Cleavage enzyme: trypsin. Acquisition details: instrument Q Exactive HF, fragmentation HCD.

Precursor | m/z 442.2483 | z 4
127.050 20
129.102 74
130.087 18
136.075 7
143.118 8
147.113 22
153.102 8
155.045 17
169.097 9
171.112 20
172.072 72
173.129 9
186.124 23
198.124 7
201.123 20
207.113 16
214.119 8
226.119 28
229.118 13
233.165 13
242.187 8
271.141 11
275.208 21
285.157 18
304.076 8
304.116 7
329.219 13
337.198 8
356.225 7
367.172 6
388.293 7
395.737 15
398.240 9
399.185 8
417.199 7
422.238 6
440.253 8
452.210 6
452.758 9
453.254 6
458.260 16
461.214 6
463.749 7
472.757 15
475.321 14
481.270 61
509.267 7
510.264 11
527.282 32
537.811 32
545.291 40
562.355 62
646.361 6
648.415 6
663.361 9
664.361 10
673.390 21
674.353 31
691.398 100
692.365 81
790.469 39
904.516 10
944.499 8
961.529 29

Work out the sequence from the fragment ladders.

The precursor at m/z 442.2483 with charge 4+ has a neutral mass of 1764.964 Da.

For the y series, read from the C-terminus and start from water plus a proton (19.018):
y1 147.113: +128.095 = K
y2 275.208: +128.095 = K
y3 388.293: +113.085 = L/I
y4 475.321: +87.028 = S
y5 562.355: +87.034 = S
y6 691.398: +129.043 = E
y7 790.469: +99.071 = V
y8 904.516: +114.047 = N
y9 961.529: +57.013 = G
MH+ - last y ion: 804.44 = an open gap

From a start of one proton (1.007), the b ions read from the N-terminal end:
b 329.219: +328.212 = an open gap
b 458.260: +129.041 = E
b 545.291: +87.031 = S
b 692.365: +147.074 = F

Given the precursor mass, the b ion at 692.365 and the y ion at 961.529 break bonds that are 113.08 apart: L/I

What the steps support is [gap 328.212]ESFLGNVESSLKK; they leave the rest open. Any L could be I.

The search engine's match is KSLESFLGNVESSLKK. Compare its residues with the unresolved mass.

KSL weighs 328.211, for the gap of 328.212.
The peptide's calculated mass is 1764.962 Da.

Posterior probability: 0.99
Matched peaks:
147.113 → y1+
275.208 → y2+
388.293 → y3+
475.321 → y4+
562.355 → y5+
691.398 → y6+
790.469 → y7+
395.737 → y7++
904.516 → y8+
452.758 → y8++
961.529 → y9+
481.270 → y9++
537.811 → y10++
329.219 → b3+
458.260 → b4+
545.291 → b5+
692.365 → b6+
129.102 → y1-H2O+
130.087 → y1-NH3+
673.390 → y6-H2O+
337.198 → y6-H2O++
944.499 → y9-NH3+
472.757 → y9-NH3++
198.124 → b2-H2O+
440.253 → b4-H2O+
527.282 → b5-H2O+
674.353 → b6-H2O+
664.361 → a6+
143.118 → int. LG-CO
171.112 → int. LG
172.072 → int. GN
173.129 → int. SL-CO
186.124 → int. NV-CO
201.123 → int. SL
214.119 → int. NV
229.118 → int. VE
242.187 → int. LK
271.141 → int. GNV
285.157 → int. LGN
304.116 → int. ESS
417.199 → int. SLES